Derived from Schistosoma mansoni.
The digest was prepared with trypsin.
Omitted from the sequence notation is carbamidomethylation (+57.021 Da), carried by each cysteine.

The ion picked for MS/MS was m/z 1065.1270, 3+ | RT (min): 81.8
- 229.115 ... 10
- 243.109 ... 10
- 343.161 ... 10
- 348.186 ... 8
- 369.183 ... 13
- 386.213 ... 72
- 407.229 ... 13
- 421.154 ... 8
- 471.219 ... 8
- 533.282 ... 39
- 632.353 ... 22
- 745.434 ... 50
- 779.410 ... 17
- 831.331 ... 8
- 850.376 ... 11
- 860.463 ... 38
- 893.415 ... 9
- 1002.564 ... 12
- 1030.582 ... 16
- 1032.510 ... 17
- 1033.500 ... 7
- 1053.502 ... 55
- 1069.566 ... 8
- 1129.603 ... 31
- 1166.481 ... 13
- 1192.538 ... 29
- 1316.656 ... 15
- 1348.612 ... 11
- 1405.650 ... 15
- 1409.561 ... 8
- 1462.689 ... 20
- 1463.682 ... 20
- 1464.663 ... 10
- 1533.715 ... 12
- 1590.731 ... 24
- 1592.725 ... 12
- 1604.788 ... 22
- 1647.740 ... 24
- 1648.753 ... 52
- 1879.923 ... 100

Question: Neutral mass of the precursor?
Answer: Applying (m/z − 1.00728) × 3 yields 3192.359 Da.

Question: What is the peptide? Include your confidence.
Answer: DLNQQHNSNDNEHGGAGGGVCGDDIVFPGGR (confidence 99%)

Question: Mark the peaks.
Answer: b2 (229.115) | internal NQ (243.109) | b3 (343.161) | y4 (386.213) | b4 (471.219) | y5 (533.282) | y6 (632.353) | y7 (745.434) | b7 (850.376) | y8 (860.463) | y10 (1032.510) | b10 (1166.481) | y11 (1192.538) | y14 (1405.650) | b12 (1409.561) | y16 (1533.715) | y17 (1590.731) | y18 (1647.740)

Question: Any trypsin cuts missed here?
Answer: Missed cleavages: none.

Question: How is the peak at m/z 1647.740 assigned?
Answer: It is y18 at m/z 1647.740: the last 18 residues (GGAGGGVCGDDIVFPGGR), charge 1+.

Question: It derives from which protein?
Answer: ANK_REP_REGION domain-containing protein (A0A3Q0KJ74), residues 312 to 342.